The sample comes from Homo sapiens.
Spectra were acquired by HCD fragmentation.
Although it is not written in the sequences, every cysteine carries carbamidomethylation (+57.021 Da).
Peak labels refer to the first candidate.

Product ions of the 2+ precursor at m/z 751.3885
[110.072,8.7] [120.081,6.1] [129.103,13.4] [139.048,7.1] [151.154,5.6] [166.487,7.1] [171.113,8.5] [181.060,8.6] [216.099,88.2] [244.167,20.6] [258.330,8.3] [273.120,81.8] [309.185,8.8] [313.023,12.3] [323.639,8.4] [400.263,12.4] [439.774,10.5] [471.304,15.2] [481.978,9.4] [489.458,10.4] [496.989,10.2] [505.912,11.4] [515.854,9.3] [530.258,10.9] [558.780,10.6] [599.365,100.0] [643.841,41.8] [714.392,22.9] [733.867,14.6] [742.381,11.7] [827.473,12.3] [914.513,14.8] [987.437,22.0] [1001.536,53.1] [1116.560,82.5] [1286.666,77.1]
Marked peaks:
ion	m/z
y2 +PK	244.167
y3 +R	400.263
y4 +A	471.304
y6 +GA	599.365
y7 +D	714.392
y8 +L	827.473
y9 +S	914.513
y10 +S	1001.536
y11 +D	1116.560
y11(2+)	558.780
y13 +GL	1286.666
y13(2+)	643.841
b2 +SQ	216.099
b3 +G	273.120
y1-18	129.103
parent-18(2+)	742.381
internal GL	171.113
Sequence: SQGLDSSLDGAARPK
Posterior probability: 99%
Chemical formula: C61H104N20O24
Theoretical neutral mass: 1500.7532 Da
Share of listed intensity explained: 78%
Cleavages seen: 11 of 14
Source protein: Transcription factor Sp6 (SP6, Q3SY56)
Position in protein: 199-213
Precursor neutral mass: 1500.762 Da
Order not fixed by the main ion series: S1-Q2, G10-A11, P14-K15